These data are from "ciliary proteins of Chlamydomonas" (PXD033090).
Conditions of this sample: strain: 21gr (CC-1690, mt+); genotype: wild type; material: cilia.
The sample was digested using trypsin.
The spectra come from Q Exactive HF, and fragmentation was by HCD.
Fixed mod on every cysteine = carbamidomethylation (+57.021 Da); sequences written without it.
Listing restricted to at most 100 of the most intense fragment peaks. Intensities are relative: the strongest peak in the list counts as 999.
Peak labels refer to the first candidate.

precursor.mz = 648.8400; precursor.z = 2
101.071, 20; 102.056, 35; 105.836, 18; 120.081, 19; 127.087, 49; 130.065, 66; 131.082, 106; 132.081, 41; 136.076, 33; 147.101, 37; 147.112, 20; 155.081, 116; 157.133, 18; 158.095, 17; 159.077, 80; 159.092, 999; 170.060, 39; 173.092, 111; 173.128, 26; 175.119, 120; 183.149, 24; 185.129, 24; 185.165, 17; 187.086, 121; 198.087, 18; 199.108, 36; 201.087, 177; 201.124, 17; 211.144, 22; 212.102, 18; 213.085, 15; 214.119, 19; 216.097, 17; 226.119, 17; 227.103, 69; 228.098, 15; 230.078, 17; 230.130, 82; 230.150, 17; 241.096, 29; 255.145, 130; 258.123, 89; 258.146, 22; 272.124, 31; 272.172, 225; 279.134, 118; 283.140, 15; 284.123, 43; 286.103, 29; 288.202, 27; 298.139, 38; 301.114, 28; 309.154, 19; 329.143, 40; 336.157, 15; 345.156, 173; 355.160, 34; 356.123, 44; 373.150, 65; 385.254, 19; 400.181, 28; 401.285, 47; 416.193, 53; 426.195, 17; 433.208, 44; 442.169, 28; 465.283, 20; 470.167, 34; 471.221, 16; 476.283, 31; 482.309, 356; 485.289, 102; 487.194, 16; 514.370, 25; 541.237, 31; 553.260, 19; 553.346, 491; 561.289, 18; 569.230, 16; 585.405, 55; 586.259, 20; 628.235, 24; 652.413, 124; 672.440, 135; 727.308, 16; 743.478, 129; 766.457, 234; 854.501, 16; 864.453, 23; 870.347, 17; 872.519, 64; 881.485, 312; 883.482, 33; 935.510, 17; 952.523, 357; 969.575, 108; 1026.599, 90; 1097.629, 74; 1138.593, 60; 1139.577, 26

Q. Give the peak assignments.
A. 175.119 [y1 +R], 272.172 [y2 +P], 385.254 [y3 +I], 482.309 [y4 +P], 553.346 [y5 +A], 652.413 [y6 +V], 766.457 [y7 +N], 881.485 [y8 +D], 952.523 [y9 +A], 1138.593 [y10 +W], 159.077 [b2 +SA], 345.156 [b3 +W], 416.193 [b4 +A], 158.095 [y1-NH3], 255.145 [y2-NH3], 465.283 [y4-NH3], 864.453 [y8-NH3], 561.289 [y10-NH3++], 628.235 [b6-NH3], 727.308 [b7-NH3], 131.082 [a2], 183.149 [PI-CO internal], 211.144 [PI internal], 214.119 [NV internal], 230.078 [DN internal], 230.130 [AW-CO internal], 258.123 [AW internal], 301.114 [ADN internal], 329.143 [DNV internal], 373.150 [WAD internal], 400.181 [ADNV internal], 487.194 [WADN internal], 159.092 [Imm-W]

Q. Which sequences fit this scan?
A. SAWADNVAPIPR
Reliability: 99%